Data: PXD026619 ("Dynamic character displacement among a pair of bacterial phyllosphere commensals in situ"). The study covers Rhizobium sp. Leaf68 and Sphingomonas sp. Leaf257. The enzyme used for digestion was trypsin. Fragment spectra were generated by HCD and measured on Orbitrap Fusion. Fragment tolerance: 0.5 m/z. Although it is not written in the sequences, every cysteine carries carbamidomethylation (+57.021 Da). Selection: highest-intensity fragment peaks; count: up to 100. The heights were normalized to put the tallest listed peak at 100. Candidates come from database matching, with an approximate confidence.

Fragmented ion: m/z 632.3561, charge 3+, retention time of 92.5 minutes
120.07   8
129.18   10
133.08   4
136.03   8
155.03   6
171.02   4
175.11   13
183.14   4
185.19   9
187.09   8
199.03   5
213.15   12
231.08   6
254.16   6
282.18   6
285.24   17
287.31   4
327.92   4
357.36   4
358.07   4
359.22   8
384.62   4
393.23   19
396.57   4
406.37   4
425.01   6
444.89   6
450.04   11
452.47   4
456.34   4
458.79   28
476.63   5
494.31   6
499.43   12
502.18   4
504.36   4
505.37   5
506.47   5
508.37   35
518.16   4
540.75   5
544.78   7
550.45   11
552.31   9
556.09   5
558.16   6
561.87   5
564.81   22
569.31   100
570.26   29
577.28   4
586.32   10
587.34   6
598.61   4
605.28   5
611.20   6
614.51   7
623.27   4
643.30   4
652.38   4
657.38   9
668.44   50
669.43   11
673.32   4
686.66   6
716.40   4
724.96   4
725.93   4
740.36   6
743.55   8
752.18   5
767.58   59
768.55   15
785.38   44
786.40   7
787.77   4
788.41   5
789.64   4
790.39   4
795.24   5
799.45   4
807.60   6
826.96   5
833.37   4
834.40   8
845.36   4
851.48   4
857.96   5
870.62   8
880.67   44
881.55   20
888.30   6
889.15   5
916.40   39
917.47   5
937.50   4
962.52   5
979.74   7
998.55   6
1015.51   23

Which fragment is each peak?
ion	m/z
y1+ +R	175.11
y3+ +AI	359.22
y5+ +PL	569.31
y5++	285.24
y6+ +V	668.44
y7+ +V	767.58
y8+ +L	880.67
y9+ +V	979.74
b5+	586.32
b6+ +A	657.38
b7+ +Q	785.38
b7++	393.23
b8+ +M	916.40
b8++	458.79
b9+ +V	1015.51
b9++	508.37
b10++ +L	564.81
y5-NH3+	552.31
b9-H2O++	499.43
y5+ isotope	570.26
y6+ isotope	669.43
y7+ isotope	768.55
b7+ isotope	786.40
y8+ isotope	881.55
b8+ isotope	917.47

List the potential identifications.
* ARQDDAQMVLVVPLAIR (99%)